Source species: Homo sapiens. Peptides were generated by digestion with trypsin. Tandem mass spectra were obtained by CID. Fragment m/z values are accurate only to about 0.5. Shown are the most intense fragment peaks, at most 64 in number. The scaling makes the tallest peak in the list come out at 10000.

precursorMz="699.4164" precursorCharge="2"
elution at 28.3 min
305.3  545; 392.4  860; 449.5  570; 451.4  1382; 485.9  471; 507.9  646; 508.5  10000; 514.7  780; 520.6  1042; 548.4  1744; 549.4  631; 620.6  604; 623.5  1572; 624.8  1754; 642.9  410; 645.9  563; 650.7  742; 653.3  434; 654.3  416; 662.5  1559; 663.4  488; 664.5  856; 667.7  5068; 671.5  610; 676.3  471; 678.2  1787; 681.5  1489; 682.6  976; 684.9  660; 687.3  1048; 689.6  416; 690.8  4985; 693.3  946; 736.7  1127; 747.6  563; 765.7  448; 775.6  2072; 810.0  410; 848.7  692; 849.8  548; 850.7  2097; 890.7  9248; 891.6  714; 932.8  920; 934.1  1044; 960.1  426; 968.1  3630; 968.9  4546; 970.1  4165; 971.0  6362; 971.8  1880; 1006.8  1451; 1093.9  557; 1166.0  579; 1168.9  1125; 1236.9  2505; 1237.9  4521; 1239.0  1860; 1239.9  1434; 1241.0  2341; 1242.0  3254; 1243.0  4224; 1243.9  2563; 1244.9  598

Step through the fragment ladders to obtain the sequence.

The precursor sits at m/z 699.4164 with charge 2+, so the neutral mass is 1396.818 Da.

y series, C-terminal end first, starting from the mass of water plus a proton (19.018):
y1 451.4: +432.4 = K(+304.21)
y2 508.5: +57.1 = G
y3 623.5: +115.0 = D
y4 736.7: +113.2 = L/I
y5 850.7: +114.0 = N
y 1006.8: +156.1 = possibly R, or G + V
Taking the last y ion from MH+ leaves 391.0 = S with the terminal +304.21

In the b series, reading runs from the N-terminus and begins at a proton (1.007):
b1 392.4: +391.4 = S with the terminal +304.21
b2 449.5: +57.1 = G
b3 548.4: +98.9 = V
b4 662.5: +114.1 = N
b5 775.6: +113.1 = L/I
b6 890.7: +115.1 = D
Spacing between the final b ion and MH+ minus water: 489.1 = possibly G + K(+304.21)

Assigned peptide (tmtpro)-SGVNLDGK(tmtpro), theoretical mass 1396.817 Da. The ladders do not distinguish L from I.

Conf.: 0.99
Fragment matches: {"392.4": "b(1)", "449.5": "b(2)", "451.4": "y(1)", "508.5": "y(2)", "520.6": "a(3)", "548.4": "b(3)", "549.4": "b(3) M+1", "623.5": "y(3)", "662.5": "b(4)", "663.4": "b(4) M+1", "690.8": "parent-H2O++", "736.7": "y(4)", "747.6": "a(5)", "775.6": "b(5)", "850.7": "y(5)", "890.7": "b(6)", "891.6": "b(6) M+1", "1006.8": "y(7)"}